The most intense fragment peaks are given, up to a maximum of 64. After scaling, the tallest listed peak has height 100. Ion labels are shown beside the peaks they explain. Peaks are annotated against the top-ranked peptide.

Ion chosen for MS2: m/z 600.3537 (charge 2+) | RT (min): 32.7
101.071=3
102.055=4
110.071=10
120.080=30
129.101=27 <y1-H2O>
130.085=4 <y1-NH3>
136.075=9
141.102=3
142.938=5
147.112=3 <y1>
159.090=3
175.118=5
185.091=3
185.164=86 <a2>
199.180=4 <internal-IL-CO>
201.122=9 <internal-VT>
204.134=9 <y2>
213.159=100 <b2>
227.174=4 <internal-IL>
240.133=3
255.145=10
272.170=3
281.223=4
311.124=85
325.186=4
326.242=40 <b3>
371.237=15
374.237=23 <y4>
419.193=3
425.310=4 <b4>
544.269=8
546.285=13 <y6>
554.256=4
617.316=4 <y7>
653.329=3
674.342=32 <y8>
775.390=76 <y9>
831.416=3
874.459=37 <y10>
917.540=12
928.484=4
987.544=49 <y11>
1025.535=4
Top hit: VILVTGAGDGIGK
Chance of being right: 99%
Elemental formula: C53H94N14O17; Monoisotopic mass: 1198.6921 Da; Error: +0.6 ppm; Bond coverage: 9 of 12; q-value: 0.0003; Protein's organism: Vibrio cholerae

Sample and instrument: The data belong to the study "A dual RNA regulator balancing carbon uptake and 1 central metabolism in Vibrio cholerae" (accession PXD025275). The material is from Vibrio cholerae O1 biovar El Tor str. N16961. Conditions of this sample: material: cell lysate immunoprecipitate; genotype: wild type with empty vector control; treatment: anti-FLAG pull-down; medium: LB; time: mid-log phase. Protease for the digest: trypsin. Mass spectrometer Q Exactive Plus, fragmentation HCD.